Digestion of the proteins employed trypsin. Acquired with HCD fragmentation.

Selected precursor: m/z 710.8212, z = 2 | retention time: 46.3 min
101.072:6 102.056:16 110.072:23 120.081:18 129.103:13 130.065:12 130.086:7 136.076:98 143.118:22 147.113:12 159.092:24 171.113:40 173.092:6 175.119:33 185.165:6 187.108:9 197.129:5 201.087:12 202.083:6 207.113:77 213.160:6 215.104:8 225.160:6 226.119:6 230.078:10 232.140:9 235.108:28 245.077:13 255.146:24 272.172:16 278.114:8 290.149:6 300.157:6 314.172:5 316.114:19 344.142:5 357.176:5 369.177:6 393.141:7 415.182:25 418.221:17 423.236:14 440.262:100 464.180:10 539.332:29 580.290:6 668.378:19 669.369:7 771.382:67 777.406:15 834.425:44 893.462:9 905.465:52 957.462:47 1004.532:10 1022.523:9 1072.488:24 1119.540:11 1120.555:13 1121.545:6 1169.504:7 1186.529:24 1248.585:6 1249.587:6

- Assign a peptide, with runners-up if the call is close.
  AYNDWCEVPAPR (confidence 99%)

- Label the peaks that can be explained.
  102.056 (imm(E)); 136.076 (imm(Y)); 159.092 (imm(W)); 175.119 (y1); 197.129 (VP internal); 202.083 (ND-CO internal); 207.113 (a2); 230.078 (ND internal); 235.108 (b2); 255.146 (y2-NH3); 272.172 (y2); 278.114 (YN internal); 393.141 (YND internal); 423.236 (y4-NH3); 440.262 (y4); 464.180 (b4); 539.332 (y5); 668.378 (y6); 771.382 (y7); 957.462 (y8); 1072.488 (y9); 1169.504 (y10-NH3); 1186.529 (y10)

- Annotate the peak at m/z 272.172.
  The peak at m/z 272.172 belongs to y2, i.e. the last 2 residues (PR), charge 1+.

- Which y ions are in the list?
  y1, y2, y4, y5, y6, y7, y8, y9 and y10.